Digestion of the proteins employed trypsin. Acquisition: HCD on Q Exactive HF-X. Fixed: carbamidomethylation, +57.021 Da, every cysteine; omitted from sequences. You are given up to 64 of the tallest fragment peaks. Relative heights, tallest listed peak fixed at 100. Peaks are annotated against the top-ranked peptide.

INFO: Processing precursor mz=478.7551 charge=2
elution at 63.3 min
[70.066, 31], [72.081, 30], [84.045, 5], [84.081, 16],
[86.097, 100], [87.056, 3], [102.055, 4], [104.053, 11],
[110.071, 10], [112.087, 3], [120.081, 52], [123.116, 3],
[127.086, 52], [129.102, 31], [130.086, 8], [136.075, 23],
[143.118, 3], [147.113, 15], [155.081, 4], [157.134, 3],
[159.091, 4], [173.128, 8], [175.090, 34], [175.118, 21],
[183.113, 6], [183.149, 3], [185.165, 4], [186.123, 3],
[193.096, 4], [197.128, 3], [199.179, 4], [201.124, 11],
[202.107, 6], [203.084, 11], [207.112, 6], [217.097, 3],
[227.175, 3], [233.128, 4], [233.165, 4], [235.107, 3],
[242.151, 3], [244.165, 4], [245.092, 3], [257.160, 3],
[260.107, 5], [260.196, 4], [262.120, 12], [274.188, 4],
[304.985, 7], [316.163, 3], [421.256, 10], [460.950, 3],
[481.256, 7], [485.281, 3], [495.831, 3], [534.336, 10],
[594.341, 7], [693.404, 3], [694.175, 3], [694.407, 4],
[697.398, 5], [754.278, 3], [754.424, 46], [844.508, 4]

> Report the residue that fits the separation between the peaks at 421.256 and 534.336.
Here the gap is 113.080, a match for leucine or isoleucine (L/I) with its residue mass of 113.084.

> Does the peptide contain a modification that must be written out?
Modifications to report: none.

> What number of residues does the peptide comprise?
8 residues in total.

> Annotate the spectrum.
72.081 imm V | 86.097 imm L/I | 104.053 imm M | 112.087 imm R-NH3 | 120.081 imm F | 136.075 imm Y | 175.090 a(2) | 175.118 y(1) | 203.084 b(2) | 257.160 y(2)-NH3 | 260.107 b(3) | 274.188 y(2) | 421.256 y(3) | 534.336 y(4) | 697.398 y(5) | 754.424 y(6)

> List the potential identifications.
* AMGYIFVR: 99%

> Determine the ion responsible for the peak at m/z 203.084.
Ion b(2) is the peak at m/z 203.084: the first 2 residues (AM), charge 1+.

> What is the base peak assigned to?
What appears at m/z 86.097 is imm L/I, namely the immonium ion of leucine or isoleucine.

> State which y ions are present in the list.
y1, y2, y3, y4, y5 and y6.

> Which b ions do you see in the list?
b2 and b3.